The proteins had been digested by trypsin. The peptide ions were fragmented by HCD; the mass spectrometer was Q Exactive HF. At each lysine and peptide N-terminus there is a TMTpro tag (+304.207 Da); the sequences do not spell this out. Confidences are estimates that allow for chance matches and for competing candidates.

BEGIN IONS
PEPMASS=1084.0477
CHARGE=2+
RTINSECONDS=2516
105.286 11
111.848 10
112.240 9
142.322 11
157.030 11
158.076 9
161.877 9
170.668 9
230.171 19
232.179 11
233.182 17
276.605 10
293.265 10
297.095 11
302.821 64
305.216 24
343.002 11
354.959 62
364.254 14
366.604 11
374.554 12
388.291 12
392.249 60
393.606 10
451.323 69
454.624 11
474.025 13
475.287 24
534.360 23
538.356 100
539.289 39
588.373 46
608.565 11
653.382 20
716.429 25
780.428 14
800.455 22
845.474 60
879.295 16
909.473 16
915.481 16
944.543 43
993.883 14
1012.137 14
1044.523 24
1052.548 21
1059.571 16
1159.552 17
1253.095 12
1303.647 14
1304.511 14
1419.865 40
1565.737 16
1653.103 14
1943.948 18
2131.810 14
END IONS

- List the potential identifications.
  1. SM[Oxidation]IQEVDEDFDSK (very high, 99%)

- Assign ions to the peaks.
  whole tag at 305.216; a1 at 364.254; b1 at 392.249; y1 at 451.323; b2-CH4SO at 475.287; y2 at 538.356; b2 at 539.289; b3-CH4SO at 588.373; y3 at 653.382; b4-CH4SO at 716.429; b4 at 780.428; y4 at 800.455; b5-CH4SO at 845.474; b5 at 909.473; y5 at 915.481; b6-CH4SO at 944.543; y6 at 1044.523; b7-CH4SO at 1059.571; y7 at 1159.552; b9-CH4SO at 1303.647; b11-CH4SO at 1565.737